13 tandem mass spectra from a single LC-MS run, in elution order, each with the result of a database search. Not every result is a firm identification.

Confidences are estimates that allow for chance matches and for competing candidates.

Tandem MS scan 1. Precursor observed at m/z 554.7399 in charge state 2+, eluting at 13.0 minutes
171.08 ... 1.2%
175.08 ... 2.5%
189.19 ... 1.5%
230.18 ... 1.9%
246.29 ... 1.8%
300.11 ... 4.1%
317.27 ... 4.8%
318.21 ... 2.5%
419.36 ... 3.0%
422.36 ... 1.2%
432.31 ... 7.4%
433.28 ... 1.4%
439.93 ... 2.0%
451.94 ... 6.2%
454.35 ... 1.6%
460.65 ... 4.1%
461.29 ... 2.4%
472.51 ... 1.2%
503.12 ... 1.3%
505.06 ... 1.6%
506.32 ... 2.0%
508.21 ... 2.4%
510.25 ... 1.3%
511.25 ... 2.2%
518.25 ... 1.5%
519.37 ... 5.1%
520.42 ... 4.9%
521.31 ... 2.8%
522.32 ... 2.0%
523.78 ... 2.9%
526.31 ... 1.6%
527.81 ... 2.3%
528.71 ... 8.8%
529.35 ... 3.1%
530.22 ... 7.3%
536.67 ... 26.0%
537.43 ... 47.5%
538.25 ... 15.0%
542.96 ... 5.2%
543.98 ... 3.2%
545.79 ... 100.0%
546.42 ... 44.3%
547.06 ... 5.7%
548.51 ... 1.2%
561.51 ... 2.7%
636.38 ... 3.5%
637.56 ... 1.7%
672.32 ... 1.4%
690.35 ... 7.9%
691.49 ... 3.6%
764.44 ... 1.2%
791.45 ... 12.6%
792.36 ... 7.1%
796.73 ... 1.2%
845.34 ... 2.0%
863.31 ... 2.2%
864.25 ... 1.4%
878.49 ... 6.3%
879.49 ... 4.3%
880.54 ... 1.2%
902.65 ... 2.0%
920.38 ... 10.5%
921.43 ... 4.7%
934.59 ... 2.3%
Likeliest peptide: STQ(deam)TEEDAAR
Certainty: 0.99
Explained peaks: 175.08 y1; 317.27 y3; 318.21 b3; 419.36 b4; 432.31 y4; 433.28 y4 M+1; 511.25 y9^2; 530.22 b5-H2O; 545.79 parent-H2O^2; 690.35 y6; 691.49 y6 M+1; 791.45 y7; 792.36 b7; 863.31 b8; 864.25 b8 M+1; 920.38 y8; 921.43 y8 M+1

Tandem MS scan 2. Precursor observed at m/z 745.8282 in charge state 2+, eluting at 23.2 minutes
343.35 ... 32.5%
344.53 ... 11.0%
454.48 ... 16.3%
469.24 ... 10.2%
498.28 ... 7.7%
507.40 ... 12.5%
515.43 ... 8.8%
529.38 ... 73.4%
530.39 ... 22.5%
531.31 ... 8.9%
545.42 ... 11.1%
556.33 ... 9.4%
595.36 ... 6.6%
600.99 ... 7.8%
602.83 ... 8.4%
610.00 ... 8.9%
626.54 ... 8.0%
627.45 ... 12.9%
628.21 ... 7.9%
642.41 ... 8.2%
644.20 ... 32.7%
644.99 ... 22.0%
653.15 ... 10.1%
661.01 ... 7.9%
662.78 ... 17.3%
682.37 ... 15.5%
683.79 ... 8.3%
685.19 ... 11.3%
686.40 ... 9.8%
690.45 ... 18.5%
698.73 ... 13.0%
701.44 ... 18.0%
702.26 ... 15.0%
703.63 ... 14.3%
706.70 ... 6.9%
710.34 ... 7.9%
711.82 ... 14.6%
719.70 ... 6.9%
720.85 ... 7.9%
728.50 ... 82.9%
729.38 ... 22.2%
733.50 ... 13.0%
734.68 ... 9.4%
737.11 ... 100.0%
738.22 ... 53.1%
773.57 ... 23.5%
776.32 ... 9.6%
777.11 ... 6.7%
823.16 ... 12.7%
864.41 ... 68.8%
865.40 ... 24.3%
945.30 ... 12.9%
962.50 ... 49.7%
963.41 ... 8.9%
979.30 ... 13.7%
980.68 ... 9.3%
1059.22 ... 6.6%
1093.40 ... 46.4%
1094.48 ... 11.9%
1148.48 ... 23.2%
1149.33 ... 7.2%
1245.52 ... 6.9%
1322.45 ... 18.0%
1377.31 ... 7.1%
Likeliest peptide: APTQNDYGN(deam)GEPAR
Certainty: 0.99
Explained peaks: 343.35 y3; 529.38 y5; 530.39 y5 M+1; 627.45 b6; 644.20 y6; 701.44 y7; 710.34 y13^2; 737.11 parent-H2O^2; 864.41 y8; 865.40 y8 M+1; 945.30 b9-NH3; 962.50 b9; 963.41 b9 M+1; 979.30 y9; 1093.40 y10; 1094.48 y10 M+1; 1148.48 b11; 1149.33 b11 M+1; 1245.52 b12; 1322.45 y12

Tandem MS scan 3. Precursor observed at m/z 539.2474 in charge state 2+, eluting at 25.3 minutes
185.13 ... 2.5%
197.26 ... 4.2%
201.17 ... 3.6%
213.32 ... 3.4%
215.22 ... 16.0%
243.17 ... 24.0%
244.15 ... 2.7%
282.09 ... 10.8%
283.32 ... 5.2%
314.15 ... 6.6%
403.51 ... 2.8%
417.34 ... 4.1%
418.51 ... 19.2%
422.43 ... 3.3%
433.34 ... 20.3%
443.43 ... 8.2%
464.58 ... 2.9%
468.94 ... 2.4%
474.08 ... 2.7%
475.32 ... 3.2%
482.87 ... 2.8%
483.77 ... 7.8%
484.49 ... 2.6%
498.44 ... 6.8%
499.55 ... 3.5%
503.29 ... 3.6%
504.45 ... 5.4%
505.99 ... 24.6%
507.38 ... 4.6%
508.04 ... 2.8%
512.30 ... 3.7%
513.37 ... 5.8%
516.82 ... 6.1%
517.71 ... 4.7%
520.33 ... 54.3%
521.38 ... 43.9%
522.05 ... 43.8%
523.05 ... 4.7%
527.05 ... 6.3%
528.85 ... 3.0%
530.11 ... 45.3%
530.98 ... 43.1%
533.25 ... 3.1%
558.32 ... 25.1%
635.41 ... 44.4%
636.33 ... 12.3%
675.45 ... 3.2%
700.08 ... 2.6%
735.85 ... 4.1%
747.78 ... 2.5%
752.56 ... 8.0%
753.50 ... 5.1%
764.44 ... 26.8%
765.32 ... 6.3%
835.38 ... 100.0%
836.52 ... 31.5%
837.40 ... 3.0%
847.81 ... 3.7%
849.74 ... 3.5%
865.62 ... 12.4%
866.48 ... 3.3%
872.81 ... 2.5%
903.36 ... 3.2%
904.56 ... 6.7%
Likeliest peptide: LQ(deam)AEDPTM(ox)R
Certainty: 0.99
Explained peaks: 215.22 a2; 243.17 b2; 314.15 b3; 418.51 y7^2; 443.43 b4; 503.29 y4-NH3; 520.33 y4; 530.11 parent-H2O^2; 558.32 b5; 635.41 y5; 636.33 y5 M+1; 764.44 y6; 765.32 y6 M+1; 835.38 y7; 836.52 y7 M+1; 903.36 b8

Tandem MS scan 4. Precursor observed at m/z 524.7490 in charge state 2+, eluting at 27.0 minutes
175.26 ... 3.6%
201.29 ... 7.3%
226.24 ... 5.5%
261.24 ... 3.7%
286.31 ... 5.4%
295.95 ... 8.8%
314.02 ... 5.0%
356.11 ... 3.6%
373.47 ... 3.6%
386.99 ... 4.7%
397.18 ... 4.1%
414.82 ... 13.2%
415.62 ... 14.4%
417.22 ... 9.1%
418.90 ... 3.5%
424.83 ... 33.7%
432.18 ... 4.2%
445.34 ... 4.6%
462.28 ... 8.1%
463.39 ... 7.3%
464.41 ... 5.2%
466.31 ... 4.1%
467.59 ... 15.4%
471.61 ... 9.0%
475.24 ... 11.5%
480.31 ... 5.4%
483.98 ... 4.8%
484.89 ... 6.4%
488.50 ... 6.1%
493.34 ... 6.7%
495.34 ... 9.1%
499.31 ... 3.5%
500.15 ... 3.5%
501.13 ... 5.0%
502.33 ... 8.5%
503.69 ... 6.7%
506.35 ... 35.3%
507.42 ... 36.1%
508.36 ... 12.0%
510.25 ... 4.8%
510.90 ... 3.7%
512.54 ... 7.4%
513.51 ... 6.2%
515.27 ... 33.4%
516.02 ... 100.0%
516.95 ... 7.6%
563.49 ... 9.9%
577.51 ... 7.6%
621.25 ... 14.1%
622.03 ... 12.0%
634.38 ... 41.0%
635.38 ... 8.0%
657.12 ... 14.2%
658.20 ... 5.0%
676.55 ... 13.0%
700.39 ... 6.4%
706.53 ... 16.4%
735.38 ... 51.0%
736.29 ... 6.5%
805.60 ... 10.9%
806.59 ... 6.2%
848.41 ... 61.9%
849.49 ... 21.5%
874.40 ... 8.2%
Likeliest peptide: VTITGDN(deam)GDR
Certainty: 0.95
Explained peaks: 175.26 y1; 201.29 b2; 286.31 a3; 397.18 b4-H2O; 424.83 y8^2; 462.28 y4; 475.24 y9^2; 516.02 parent-H2O^2; 634.38 y6; 635.38 y6 M+1; 735.38 y7; 736.29 y7 M+1; 848.41 y8; 849.49 y8 M+1; 874.40 b9

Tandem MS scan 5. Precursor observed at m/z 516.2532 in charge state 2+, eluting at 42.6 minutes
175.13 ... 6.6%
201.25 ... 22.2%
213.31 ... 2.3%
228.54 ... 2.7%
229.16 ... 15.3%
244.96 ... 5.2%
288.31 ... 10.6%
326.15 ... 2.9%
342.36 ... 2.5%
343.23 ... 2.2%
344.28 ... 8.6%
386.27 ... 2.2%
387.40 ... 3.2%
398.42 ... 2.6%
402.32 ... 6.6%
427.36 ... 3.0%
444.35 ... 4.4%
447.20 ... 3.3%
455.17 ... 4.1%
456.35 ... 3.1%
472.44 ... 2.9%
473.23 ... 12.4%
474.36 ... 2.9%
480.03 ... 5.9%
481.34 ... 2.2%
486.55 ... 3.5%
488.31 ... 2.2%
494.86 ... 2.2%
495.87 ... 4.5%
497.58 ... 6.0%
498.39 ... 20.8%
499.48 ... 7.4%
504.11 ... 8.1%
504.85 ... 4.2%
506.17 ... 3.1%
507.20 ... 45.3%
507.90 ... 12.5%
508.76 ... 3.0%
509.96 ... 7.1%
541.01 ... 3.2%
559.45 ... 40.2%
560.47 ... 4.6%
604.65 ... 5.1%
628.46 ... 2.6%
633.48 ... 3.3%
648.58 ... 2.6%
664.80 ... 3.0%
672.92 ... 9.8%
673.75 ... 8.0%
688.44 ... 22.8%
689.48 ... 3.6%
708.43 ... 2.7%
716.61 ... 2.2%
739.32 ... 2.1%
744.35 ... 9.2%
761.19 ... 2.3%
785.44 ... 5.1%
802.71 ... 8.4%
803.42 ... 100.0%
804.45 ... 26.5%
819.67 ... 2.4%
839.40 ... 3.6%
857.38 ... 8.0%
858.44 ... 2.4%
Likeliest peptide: DLDEN(deam)GVIR
Certainty: 0.99
Explained peaks: 175.13 y1; 201.25 a2; 229.16 b2; 288.31 y2; 326.15 b3-H2O; 344.28 b3; 387.40 y3; 427.36 y4-NH3; 444.35 y4; 455.17 b4-H2O; 473.23 b4; 474.36 b4 M+1; 507.20 parent-H2O^2; 559.45 y5; 560.47 y5 M+1; 688.44 y6; 689.48 y6 M+1; 744.35 b7; 785.44 y7-H2O; 803.42 y7; 804.45 y7 M+1; 839.40 b8-H2O; 857.38 b8; 858.44 b8 M+1

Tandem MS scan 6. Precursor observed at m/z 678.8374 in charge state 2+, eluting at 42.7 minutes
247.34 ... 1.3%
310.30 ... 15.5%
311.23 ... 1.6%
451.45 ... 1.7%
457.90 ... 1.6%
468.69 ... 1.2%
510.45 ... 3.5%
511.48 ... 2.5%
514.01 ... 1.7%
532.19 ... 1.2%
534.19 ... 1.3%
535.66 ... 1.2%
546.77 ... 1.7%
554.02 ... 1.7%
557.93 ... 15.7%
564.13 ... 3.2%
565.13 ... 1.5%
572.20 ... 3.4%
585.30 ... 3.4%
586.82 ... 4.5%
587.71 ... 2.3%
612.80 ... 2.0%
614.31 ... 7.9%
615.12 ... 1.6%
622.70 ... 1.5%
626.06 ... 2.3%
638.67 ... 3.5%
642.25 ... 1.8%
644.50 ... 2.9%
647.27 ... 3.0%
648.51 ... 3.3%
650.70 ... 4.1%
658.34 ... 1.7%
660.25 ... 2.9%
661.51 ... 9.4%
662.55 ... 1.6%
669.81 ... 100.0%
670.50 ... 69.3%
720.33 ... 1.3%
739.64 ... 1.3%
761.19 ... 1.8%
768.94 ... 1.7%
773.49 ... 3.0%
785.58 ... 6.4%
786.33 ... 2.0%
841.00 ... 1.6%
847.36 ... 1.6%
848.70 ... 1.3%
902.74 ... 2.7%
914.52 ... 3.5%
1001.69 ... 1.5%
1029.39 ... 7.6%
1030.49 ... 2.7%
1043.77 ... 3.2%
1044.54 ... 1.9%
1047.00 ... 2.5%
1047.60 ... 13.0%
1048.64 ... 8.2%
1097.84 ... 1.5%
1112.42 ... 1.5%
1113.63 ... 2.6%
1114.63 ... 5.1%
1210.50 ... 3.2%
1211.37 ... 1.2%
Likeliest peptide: ELAEQ(deam)FKAEYK
Certainty: 0.99
Explained peaks: 310.30 y2; 510.45 y4; 557.93 y9^2; 572.20 b5; 669.81 parent-H2O^2; 785.58 y6; 914.52 y7; 1043.77 y8; 1047.60 b9; 1048.64 b9 M+1; 1114.63 y9

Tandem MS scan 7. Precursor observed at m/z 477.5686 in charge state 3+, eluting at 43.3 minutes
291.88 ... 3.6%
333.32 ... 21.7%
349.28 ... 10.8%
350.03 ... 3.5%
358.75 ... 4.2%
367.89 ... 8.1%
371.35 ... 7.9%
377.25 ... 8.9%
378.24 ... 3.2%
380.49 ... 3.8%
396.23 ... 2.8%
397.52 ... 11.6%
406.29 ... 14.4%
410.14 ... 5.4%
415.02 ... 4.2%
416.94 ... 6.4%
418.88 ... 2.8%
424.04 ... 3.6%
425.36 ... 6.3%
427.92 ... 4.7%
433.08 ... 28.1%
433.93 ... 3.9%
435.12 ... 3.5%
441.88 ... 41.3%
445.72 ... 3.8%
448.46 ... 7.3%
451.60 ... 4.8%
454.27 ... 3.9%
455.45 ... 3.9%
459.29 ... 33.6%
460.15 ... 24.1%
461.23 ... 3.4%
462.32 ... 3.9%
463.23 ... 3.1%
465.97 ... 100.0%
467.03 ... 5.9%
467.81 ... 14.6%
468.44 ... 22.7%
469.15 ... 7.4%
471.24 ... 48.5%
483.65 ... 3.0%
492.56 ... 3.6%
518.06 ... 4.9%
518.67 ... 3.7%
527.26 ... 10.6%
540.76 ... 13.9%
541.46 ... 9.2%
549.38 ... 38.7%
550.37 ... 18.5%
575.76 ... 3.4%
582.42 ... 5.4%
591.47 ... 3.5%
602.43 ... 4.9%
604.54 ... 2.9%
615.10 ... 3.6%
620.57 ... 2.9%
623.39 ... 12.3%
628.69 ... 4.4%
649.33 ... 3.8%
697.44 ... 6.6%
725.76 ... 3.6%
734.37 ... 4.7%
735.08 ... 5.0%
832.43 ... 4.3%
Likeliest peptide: N(deam)GKAPLDNATDWK
Certainty: 0.90
Explained peaks: 333.32 y2; 349.28 b7^2; 367.89 y6^2; 397.52 b8-H2O^2; 406.29 b8^2; 441.88 b9^2; 540.76 b11-H2O^2; 549.38 y4; 550.37 y4 M+1; 582.42 b6; 602.43 y5-H2O; 697.44 b7; 734.37 y6

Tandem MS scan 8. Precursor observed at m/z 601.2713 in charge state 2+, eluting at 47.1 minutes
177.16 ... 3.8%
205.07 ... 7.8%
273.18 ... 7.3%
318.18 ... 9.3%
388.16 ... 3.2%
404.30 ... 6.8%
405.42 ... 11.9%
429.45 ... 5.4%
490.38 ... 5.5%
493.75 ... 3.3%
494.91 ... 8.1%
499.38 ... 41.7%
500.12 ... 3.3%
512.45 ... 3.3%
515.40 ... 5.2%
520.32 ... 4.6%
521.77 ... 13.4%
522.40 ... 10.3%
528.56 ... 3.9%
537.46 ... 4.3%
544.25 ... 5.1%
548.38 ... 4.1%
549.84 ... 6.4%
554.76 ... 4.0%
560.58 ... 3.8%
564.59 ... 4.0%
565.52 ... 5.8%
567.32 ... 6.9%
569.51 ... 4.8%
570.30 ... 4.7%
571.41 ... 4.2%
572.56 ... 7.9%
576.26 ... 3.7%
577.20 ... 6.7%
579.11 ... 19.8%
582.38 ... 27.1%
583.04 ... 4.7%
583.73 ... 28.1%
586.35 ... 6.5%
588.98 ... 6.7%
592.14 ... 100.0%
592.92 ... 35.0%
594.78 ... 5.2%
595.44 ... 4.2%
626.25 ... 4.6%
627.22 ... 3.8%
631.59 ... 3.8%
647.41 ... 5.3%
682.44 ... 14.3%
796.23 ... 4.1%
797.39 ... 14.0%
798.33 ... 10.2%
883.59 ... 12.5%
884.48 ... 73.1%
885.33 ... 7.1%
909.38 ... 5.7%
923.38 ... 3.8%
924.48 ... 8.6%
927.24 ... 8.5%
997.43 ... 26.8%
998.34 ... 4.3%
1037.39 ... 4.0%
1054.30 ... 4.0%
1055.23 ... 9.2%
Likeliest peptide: GFLSDDYQ(deam)QK
Certainty: 0.75
Other candidates: GFLSDDYQQ(deam)K (0.20)
Positional isomers that this scan does not fully resolve.
Explained peaks for the leading candidate: 177.16 a2; 205.07 b2; 318.18 b3; 404.30 y3; 405.42 b4; 499.38 y8^2; 520.32 b5; 567.32 y4; 592.14 parent-H2O^2; 682.44 y5; 797.39 y6; 884.48 y7; 885.33 y7 M+1; 909.38 b8-H2O; 927.24 b8; 997.43 y8; 998.34 y8 M+1; 1037.39 b9-H2O; 1055.23 b9

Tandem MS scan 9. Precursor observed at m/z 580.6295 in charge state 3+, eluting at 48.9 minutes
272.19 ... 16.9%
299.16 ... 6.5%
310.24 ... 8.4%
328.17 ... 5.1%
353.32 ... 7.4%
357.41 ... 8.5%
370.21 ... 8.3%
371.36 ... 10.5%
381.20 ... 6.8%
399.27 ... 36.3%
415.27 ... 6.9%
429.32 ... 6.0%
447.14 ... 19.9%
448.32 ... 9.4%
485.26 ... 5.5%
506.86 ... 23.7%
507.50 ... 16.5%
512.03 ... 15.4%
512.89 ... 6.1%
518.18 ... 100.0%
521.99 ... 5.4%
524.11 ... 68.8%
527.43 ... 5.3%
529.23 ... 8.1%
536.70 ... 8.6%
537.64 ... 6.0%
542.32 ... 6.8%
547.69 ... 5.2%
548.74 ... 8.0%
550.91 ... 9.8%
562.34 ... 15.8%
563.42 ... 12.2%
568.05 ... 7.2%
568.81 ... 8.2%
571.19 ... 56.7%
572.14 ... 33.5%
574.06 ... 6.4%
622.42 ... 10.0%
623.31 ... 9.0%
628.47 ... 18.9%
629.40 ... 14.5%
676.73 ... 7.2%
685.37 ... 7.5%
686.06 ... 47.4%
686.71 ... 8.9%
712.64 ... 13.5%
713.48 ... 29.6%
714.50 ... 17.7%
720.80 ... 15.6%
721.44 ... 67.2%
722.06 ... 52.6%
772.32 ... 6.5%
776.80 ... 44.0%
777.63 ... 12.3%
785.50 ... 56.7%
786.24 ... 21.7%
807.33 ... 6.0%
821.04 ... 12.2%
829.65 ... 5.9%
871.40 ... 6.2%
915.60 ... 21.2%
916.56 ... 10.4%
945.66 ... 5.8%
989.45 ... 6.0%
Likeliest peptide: VAQAN(deam)TPLDAEGHFIR
Certainty: 0.90
Explained peaks: 299.16 b3; 370.21 b4; 415.27 y7^2; 485.26 b5; 524.11 y14^3; 529.23 y9^2; 628.47 y11^2; 686.06 y12^2; 721.44 y13^2; 785.50 y14^2; 821.04 y15^2

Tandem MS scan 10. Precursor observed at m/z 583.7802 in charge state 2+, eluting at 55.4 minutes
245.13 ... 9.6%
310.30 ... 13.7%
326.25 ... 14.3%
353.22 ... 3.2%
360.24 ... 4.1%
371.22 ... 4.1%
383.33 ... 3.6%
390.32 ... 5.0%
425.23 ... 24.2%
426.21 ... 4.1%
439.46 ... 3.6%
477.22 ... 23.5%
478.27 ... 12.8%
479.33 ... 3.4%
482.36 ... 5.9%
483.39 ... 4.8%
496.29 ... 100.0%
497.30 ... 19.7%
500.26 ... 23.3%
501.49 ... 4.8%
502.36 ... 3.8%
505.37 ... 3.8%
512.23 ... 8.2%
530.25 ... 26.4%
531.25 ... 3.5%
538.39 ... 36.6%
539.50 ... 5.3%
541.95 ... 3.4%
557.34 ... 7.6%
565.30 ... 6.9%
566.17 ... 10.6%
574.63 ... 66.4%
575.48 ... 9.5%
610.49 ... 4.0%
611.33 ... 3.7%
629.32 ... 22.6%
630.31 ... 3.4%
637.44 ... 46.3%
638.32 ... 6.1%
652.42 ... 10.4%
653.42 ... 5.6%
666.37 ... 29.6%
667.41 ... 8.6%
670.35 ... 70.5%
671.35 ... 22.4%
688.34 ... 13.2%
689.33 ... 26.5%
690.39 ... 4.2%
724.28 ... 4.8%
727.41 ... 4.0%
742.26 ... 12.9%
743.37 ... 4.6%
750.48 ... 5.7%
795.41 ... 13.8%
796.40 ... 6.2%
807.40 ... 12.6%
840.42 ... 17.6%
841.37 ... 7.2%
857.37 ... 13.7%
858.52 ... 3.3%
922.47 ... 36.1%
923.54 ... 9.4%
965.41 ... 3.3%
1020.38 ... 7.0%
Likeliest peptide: DEN(deam)GLVIDYK
Certainty: 0.99
Explained peaks: 245.13 b2; 310.30 y2; 360.24 b3; 425.23 y3; 426.21 y3 M+1; 512.23 b5-H2O; 530.25 b5; 531.25 b5 M+1; 538.39 y4; 539.50 y4 M+1; 574.63 parent-H2O^2; 629.32 b6; 630.31 b6 M+1; 637.44 y5; 638.32 y5 M+1; 724.28 b7-H2O; 742.26 b7; 743.37 b7 M+1; 750.48 y6; 807.40 y7; 840.42 b8-NH3; 841.37 b8-NH3 M+1; 857.37 b8; 858.52 b8 M+1; 922.47 y8; 923.54 y8 M+1; 1020.38 b9

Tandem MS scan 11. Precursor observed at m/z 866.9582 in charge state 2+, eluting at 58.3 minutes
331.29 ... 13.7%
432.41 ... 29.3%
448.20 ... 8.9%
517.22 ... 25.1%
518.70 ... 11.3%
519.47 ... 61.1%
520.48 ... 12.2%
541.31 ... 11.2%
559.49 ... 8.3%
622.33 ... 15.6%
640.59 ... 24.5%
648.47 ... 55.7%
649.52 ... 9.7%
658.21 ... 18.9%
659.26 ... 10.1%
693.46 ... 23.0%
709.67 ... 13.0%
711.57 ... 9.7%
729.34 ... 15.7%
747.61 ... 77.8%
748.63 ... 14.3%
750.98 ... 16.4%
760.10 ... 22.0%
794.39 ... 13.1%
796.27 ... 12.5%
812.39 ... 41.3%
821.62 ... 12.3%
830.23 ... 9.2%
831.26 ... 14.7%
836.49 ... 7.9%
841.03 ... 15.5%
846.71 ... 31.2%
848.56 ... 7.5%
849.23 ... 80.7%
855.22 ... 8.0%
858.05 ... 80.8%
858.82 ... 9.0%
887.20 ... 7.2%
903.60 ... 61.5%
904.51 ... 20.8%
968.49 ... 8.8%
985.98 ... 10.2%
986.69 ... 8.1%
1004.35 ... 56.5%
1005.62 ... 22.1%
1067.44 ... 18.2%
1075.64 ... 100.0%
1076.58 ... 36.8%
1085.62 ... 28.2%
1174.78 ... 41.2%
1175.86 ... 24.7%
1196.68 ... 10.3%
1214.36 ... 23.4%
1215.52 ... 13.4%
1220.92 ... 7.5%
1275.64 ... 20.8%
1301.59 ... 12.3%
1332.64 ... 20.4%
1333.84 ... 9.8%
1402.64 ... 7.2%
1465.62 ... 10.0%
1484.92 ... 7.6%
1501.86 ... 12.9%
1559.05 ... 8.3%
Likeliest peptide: TLADGTVATGVVQ(deam)STVGR
Certainty: 0.99
Explained peaks: 331.29 y3; 432.41 y4; 519.47 y5; 520.48 y5 M+1; 541.31 b6-H2O; 559.49 b6; 640.59 b7-H2O; 648.47 y6; 649.52 y6 M+1; 658.21 b7 or y14-H2O^2; 711.57 b8-H2O; 729.34 b8; 747.61 y7; 748.63 y7 M+1; 760.10 y16^2; 812.39 b9-H2O; 846.71 y8; 858.05 parent-H2O^2; 903.60 y9; 904.51 y9 M+1; 968.49 b11-H2O; 986.69 b11; 1004.35 y10; 1075.64 y11; 1076.58 y11 M+1; 1085.62 b12; 1174.78 y12; 1175.86 y12 M+1; 1196.68 b13-H2O; 1275.64 y13; 1301.59 b14; 1332.64 y14; 1402.64 b15; 1484.92 b16-NH3; 1501.86 b16; 1559.05 b17

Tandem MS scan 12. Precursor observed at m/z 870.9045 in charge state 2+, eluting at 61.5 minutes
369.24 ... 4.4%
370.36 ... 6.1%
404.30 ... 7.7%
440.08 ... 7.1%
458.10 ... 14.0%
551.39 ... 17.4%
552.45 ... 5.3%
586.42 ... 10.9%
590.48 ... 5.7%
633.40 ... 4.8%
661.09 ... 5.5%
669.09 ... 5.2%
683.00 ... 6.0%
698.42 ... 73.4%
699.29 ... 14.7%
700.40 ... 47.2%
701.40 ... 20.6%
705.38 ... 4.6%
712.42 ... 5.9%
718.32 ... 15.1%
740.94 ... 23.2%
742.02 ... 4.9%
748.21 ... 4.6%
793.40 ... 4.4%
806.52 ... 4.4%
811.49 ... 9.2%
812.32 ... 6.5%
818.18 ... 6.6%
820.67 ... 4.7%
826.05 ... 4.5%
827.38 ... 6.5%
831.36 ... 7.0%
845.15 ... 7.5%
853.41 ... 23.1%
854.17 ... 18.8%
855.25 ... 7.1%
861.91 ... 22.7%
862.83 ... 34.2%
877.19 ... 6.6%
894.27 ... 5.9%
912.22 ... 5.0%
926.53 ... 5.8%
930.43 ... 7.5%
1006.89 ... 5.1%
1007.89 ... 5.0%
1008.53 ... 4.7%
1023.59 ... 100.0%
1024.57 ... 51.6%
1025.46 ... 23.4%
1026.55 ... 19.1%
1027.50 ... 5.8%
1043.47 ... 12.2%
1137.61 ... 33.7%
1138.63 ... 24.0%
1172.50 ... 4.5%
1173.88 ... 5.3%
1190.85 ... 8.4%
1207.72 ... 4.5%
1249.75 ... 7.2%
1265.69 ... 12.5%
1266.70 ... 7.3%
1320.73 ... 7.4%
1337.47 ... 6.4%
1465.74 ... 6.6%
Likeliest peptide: Q(deam)MGSAQNPDIFFQTR
Certainty: 0.98
Explained peaks: 404.30 y3; 458.10 b5-H2O; 551.39 y4; 552.45 y4 M+1; 586.42 b6-H2O; 633.40 y10^2; 669.09 y11^2; 698.42 y5; 699.29 y5 M+1; 700.40 b7-H2O; 701.40 b7-H2O M+1; 712.42 y12^2; 718.32 b7; 740.94 y13^2; 793.40 y6-H2O; 806.52 y14^2; 811.49 y6; 861.91 parent-H2O^2; 862.83 parent-NH3^2; 926.53 y7; 930.43 b9; 1023.59 y8; 1024.57 y8 M+1; 1043.47 b10; 1137.61 y9; 1138.63 y9 M+1; 1172.50 b11-H2O; 1265.69 y10; 1266.70 y10 M+1; 1320.73 b12-NH3; 1465.74 b13

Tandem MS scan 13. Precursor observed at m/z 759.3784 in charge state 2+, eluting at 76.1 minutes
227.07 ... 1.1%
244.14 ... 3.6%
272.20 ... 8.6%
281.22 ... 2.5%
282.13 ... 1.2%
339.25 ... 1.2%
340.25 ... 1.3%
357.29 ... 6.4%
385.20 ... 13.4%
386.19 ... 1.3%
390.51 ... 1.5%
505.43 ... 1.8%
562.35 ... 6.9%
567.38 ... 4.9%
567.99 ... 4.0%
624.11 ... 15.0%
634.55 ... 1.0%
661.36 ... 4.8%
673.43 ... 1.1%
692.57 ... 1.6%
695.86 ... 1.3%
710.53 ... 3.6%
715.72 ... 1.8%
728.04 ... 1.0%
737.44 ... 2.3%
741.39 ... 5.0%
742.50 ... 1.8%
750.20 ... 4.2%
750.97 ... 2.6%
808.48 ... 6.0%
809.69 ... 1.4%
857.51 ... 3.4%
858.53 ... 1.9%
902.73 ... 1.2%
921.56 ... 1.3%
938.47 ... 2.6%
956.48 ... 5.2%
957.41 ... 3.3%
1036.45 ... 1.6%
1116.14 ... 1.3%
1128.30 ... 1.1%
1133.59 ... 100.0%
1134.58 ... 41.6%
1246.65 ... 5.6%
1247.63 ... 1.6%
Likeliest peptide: N(deam)GVIPDLFVGDNEK
Certainty: 0.98
Explained peaks: 244.14 a3; 272.20 b3; 357.29 a4; 385.20 b4; 386.19 b4 M+1; 562.35 y5; 567.38 y10^2; 624.11 y11^2; 661.36 y6; 710.53 b7; 808.48 y7; 857.51 b8; 858.53 b8 M+1; 938.47 b9-H2O; 956.48 b9; 957.41 b9 M+1; 1133.59 y10; 1134.58 y10 M+1; 1246.65 y11; 1247.63 y11 M+1

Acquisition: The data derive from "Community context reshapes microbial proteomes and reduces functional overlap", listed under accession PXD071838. Proteins were proteolysed with trypsin. Fragmentation mode: CID. Expect fragment mass errors of up to 0.5 m/z.